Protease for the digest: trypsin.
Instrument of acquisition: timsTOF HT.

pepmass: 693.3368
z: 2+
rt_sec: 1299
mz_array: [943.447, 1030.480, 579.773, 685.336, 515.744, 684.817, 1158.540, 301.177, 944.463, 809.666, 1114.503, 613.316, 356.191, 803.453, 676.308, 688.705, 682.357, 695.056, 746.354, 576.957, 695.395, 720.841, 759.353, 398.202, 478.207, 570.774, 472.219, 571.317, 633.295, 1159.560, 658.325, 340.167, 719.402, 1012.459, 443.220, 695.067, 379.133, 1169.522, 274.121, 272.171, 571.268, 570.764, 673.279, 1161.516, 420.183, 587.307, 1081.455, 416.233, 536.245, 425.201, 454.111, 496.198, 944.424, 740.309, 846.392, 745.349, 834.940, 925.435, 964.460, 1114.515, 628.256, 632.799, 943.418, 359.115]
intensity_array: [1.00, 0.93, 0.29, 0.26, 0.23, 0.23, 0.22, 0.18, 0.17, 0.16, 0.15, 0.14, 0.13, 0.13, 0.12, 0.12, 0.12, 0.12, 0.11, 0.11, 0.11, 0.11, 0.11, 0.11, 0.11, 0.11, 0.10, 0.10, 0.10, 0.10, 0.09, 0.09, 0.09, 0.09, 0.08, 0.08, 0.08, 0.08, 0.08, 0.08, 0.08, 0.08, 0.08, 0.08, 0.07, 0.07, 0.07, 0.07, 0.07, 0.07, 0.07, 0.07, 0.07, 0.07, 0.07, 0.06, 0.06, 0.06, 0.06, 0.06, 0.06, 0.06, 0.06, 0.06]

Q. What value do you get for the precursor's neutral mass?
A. Evaluating 2 × (m/z − 1.00728) gives 1384.659 Da.

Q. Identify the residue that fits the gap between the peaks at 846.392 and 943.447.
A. The gap is 97.055, which matches proline (P), residue mass 97.053.

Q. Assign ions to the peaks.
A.
272.171  y2+
356.191  b3+
443.220  b4+
515.744  y9++
570.764  y10-H2O++
571.268  y10-H2O++ M+1
579.773  y10++
684.817  prec-NH3++
745.349  y6+
846.392  y7+
925.435  y8-H2O+
943.447  y8+
1012.459  y9-H2O+
1030.480  y9+
1114.503  b10+
1158.540  y10+

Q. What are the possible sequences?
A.
#1 NLQSPTSEEQPR, confident, 99%

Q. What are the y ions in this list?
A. y2, y6, y7, y8, y9 and y10.

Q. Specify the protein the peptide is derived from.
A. VIT family protein (NEF87_004132, A0ABY6HYA2), residues 194 to 205.

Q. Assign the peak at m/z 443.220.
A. What appears at m/z 443.220 is b4+, namely the first 4 residues (NLQS), charge 1+.